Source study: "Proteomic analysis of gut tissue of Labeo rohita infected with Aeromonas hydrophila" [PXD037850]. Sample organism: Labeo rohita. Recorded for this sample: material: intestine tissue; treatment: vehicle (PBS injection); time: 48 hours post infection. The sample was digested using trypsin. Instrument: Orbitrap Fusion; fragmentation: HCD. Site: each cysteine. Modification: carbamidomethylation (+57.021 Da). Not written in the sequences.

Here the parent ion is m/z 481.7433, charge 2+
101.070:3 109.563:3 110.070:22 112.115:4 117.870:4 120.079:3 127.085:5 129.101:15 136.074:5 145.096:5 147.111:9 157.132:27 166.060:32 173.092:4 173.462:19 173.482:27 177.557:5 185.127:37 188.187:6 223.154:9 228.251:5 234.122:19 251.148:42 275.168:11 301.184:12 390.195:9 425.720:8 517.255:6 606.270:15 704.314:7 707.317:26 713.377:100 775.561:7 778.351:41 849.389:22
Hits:
1. LAATSEDGAK - 0.99
Modifications: none; Mass error: +0.4 ppm; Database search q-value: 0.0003; Observed mass: 961.472 Da; Residues the ladder does not order: S5-E6, G8-A9
Assigned peaks:
101.070 3 ?
109.563 3 ?
110.070 22 ?
112.115 4 ?
117.870 4 ?
120.079 3 ?
127.085 5 ?
129.101 15 y1-H2O
136.074 5 ?
145.096 5 ?
147.111 9 y1
157.132 27 a2
166.060 32 ?
173.092 4 ?
173.462 19 ?
173.482 27 ?
177.557 5 ?
185.127 37 b2
188.187 6 ?
223.154 9 ?
228.251 5 ?
234.122 19 ?
251.148 42 ?
275.168 11 y3
301.184 12 ?
390.195 9 y4
425.720 8 ?
517.255 6 ?
606.270 15 y6
704.314 7 ?
707.317 26 y7
713.377 100 ?
775.561 7 ?
778.351 41 y8
849.389 22 y9